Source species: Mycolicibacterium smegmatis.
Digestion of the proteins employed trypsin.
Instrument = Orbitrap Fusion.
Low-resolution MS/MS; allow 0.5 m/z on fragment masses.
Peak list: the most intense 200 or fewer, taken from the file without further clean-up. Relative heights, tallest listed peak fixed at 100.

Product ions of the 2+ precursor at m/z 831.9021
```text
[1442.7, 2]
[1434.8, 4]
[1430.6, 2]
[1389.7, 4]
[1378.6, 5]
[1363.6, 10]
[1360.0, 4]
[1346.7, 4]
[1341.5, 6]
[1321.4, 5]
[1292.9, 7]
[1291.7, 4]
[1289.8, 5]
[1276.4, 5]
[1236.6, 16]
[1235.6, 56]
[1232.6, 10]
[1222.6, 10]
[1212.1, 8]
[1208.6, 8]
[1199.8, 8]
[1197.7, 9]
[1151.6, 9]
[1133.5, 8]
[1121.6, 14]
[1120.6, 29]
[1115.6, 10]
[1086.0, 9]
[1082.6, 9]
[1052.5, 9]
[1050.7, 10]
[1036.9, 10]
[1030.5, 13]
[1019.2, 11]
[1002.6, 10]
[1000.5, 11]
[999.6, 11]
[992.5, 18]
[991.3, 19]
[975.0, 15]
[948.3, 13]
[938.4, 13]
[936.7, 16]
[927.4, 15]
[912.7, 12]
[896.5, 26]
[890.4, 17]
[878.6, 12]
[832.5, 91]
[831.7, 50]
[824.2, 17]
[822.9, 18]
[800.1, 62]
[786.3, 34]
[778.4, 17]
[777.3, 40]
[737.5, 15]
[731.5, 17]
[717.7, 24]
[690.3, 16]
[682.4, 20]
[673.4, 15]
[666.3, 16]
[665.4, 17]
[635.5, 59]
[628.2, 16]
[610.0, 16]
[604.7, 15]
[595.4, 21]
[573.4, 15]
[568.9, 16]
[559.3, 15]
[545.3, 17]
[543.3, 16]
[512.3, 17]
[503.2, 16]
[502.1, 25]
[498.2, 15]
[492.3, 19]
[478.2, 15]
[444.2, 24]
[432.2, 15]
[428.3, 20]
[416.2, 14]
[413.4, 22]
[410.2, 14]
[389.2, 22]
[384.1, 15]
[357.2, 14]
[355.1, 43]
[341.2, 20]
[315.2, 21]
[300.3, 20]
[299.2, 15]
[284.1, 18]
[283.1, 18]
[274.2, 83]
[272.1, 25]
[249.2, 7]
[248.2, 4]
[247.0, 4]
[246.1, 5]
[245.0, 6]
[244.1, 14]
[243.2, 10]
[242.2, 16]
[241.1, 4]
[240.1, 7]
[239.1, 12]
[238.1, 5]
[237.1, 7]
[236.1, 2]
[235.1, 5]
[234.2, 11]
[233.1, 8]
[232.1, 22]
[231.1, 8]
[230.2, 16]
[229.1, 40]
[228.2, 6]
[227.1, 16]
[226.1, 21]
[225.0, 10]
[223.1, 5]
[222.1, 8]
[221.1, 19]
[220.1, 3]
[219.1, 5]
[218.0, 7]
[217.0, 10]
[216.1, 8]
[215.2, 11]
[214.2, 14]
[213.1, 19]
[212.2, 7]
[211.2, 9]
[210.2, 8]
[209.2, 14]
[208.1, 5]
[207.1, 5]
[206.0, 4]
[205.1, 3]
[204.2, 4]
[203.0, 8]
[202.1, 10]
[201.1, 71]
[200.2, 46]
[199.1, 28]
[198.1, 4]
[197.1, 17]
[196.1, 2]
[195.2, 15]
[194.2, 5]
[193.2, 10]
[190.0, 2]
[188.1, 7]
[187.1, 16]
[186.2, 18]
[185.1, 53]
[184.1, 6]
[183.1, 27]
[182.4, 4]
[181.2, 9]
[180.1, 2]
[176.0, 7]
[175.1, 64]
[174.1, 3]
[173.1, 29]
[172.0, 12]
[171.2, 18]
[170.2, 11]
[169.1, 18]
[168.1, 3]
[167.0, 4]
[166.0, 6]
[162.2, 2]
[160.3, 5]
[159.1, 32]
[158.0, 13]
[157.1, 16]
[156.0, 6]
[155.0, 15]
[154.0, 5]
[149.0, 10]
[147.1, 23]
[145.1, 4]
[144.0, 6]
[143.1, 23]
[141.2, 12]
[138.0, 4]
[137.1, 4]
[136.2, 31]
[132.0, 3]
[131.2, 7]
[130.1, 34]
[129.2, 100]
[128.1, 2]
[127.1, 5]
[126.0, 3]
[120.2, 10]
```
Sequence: DIAKDETISWDDVR
Probability: 0.99
Mods: none; Chemical formula: C71H111N19O27; Calculated mass: 1661.7897 Da; Precursor mass error: -0.0 ppm; Intensity explained: 21%; Cleavages seen: 10 of 13; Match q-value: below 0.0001; Source protein: Dihydrodipicolinate reductase (MSMEG_0894, A0QQV9); Position in protein: 414-427; Organism: Mycolicibacterium smegmatis; Precursor neutral mass: 1661.790 Da; Residues whose order the peaks leave open: D1-I2, E6-T7, W10-D11
Annotated peaks:
y1-H2O	157.1
Imm-W	159.1
y1	175.1
a2	201.1
b2-H2O	211.2
b2	229.1
y2	274.2
b3	300.3
y3	389.2
b4-H2O	410.2
b4	428.3
b5	543.3
y5	690.3
y6	777.3
y6 13C	778.4
prec-H2O++	822.9
y7	890.4
y9	1120.6
y9 13C	1121.6
y10	1235.6
y10 13C	1236.6
y11-NH3	1346.7
y11	1363.6
b12	1389.7
y12	1434.8